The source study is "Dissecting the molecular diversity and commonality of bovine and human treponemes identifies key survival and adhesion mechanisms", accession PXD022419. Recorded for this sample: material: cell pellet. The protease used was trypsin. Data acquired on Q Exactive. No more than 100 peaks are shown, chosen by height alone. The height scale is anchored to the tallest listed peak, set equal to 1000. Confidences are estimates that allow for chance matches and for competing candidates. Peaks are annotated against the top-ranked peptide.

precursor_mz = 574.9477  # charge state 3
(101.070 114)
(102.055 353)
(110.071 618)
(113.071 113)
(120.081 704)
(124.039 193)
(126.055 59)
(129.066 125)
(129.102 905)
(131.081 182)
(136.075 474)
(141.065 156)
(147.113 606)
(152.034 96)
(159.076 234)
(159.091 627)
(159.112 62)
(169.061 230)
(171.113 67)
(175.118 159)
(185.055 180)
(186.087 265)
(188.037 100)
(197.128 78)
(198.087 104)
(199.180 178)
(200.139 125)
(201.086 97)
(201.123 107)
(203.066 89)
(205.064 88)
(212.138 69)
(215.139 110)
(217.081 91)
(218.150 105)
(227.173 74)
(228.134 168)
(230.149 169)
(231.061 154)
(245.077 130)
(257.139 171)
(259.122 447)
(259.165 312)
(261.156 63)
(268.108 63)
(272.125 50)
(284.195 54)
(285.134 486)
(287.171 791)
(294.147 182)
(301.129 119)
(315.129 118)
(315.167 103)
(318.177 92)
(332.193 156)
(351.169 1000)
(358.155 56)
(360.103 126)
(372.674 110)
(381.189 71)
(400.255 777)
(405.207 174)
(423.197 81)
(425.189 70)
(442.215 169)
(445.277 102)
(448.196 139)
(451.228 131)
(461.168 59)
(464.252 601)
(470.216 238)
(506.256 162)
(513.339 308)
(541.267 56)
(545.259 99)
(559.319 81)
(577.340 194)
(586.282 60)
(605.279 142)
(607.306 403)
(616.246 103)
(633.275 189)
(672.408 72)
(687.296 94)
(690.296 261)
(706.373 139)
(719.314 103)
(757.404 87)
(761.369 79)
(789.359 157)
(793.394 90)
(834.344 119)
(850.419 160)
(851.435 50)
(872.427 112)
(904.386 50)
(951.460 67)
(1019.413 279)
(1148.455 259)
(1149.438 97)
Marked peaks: y1 147.113; y2 261.156; y2++ 131.081; y3 318.177; y4 405.207; y5 506.256; y6 607.306; y7 706.373; y9 850.419; b2 159.076; b6 586.282; y1-H2O 129.102; b2-H2O 141.065; Imm-E 102.055; Imm-W 159.091
Possible sequences:
- ASAENLWTGSVTTSGNK (prob. 99%)
Modified residues: none
Error: -0.4 ppm
Share of listed intensity explained: 22%
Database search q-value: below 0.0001
Residues the ladder does not order: A1-S2, A3-L6, W7-T8, G9-S10
Further peaks fit a co-eluting peptide: GQFHYGVDDELIGM[Oxidation]K (3+, m/z 575.60): b2 186.087; y2 294.147; y3 351.169; y4 464.252; b4 470.216; y5 577.340; b5 633.275; b6 690.296; b10 1148.455